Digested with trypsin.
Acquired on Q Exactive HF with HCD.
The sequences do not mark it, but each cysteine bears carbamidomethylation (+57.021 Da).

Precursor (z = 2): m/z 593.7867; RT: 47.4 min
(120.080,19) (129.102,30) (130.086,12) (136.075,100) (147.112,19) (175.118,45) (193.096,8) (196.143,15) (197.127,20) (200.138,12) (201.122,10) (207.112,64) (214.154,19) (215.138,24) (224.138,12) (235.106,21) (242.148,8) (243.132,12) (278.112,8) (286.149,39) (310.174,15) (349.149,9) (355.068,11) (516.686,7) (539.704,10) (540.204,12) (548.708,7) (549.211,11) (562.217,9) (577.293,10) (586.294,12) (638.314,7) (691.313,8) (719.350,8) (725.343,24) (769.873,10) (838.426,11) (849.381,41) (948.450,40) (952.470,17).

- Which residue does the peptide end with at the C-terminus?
  Lysine [K].

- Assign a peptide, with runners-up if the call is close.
  #1 AYNLSDNVYK (99%)

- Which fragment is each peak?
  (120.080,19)[?] (129.102,30)[y1-H2O] (130.086,12)[y1-NH3] (136.075,100)[imm(Y)] (147.112,19)[y1] (175.118,45)[?] (193.096,8)[?] (196.143,15)[?] (197.127,20)[?] (200.138,12)[?] (201.122,10)[?] (207.112,64)[a2] (214.154,19)[?] (215.138,24)[?] (224.138,12)[?] (235.106,21)[b2] (242.148,8)[?] (243.132,12)[?] (278.112,8)[?] (286.149,39)[?] (310.174,15)[y2] (349.149,9)[b3] (355.068,11)[?] (516.686,7)[?] (539.704,10)[?] (540.204,12)[?] (548.708,7)[?] (549.211,11)[?] (562.217,9)[?] (577.293,10)[?] (586.294,12)[?] (638.314,7)[y5] (691.313,8)[?] (719.350,8)[?] (725.343,24)[y6] (769.873,10)[?] (838.426,11)[y7] (849.381,41)[?] (948.450,40)[?] (952.470,17)[y8].

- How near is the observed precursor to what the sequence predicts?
  Theory gives m/z 593.7906; the error is then -6.5 ppm.